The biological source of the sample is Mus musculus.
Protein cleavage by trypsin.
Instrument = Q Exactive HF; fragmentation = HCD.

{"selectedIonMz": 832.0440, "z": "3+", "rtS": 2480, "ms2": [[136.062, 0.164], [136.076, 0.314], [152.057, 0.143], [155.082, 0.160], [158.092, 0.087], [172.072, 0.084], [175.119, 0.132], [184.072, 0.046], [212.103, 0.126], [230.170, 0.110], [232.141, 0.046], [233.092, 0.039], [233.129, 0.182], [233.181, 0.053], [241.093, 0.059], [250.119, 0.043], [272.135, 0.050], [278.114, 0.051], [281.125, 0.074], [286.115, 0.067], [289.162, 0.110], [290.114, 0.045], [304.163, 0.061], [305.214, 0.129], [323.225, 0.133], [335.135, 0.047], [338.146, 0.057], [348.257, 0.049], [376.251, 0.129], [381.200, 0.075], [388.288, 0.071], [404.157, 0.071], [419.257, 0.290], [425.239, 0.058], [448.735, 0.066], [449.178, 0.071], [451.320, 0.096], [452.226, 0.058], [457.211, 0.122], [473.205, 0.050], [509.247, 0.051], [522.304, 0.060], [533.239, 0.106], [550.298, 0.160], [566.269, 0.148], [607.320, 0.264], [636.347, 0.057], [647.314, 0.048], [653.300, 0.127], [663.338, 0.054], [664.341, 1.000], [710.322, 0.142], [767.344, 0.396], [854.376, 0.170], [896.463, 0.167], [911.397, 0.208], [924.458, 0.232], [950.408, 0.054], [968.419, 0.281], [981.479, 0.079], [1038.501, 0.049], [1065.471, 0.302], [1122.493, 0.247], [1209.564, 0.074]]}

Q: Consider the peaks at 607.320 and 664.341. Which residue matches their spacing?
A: Measured gap 57.021 versus residue mass 57.021: a match to glycine (G).

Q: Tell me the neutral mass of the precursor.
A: Result 2493.110 Da; calc: (m/z − 1.00728) × 3.

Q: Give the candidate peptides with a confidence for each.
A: [TMTpro]-NMGGPYGGGNYGPGGSGGSGGYGGR [99%]

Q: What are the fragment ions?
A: 136.076 immonium Y | 155.082 internal-GP | 158.092 y1-NH3 | 172.072 internal-GN | 175.119 y1 | 212.103 internal-GGP | 232.141 y2 | 250.119 internal-NY-CO | 272.135 y3-NH3 | 278.114 internal-NY | 286.115 internal-GGGN | 289.162 y3 | 305.214 cleaved tag | 335.135 internal-GNY | 419.257 b1 | 452.226 y4 | 509.247 y5 | 522.304 a2 | 533.239 y13++ | 550.298 b2 | 566.269 y6 | 607.320 b3 | 636.347 a4 | 647.314 b4-NH3 | 653.300 y7 | 664.341 b4 | 710.322 y8 | 767.344 y9 | 854.376 y10 | 896.463 a6 | 911.397 y11 | 924.458 b6 | 950.408 y12-H2O | 968.419 y12 | 981.479 b7 | 1038.501 b8 | 1065.471 y13 | 1122.493 y14 | 1209.564 b10

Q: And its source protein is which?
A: Heterogeneous nuclear ribonucleoproteins A2/B1 (Hnrnpa2b1, O88569), residues 326 to 350.

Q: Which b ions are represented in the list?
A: b1, b2, b3, b4, b6, b7, b8 and b10.